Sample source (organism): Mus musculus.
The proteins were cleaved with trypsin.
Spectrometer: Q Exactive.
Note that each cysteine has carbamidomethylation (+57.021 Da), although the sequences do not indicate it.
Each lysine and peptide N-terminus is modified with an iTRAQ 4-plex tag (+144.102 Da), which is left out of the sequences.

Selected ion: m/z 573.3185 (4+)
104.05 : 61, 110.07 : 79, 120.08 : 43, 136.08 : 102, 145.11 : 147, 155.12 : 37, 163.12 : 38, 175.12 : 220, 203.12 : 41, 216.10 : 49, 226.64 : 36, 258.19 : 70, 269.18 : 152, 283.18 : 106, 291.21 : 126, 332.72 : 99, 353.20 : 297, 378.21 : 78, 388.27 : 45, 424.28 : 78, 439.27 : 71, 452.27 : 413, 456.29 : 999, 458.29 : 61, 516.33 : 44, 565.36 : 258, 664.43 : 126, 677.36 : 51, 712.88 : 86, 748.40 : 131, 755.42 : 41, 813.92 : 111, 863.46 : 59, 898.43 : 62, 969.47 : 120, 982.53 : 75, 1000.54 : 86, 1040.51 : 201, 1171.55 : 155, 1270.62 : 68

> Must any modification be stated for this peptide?
No, there is none to report.

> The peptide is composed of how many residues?
Length: 20 residues.

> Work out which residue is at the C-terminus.
Arginine, written R.

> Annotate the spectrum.
y1	175.12
y4	456.29
y9	982.53
y12²⁺	677.36
y13²⁺	712.88
y14²⁺	748.40
y15²⁺	813.92
y16²⁺	863.46
b2	353.20
b3	452.27
b3²⁺	226.64
b4	565.36
b4²⁺	283.18
b5	664.43
b5²⁺	332.72
y4-NH3	439.27
a3	424.28
TN internal	216.10
Imm-M	104.05
Imm-H	110.07
tag ion	145.11

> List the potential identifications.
{"AHVIVMAATNRPNSIDPALR": "firm"}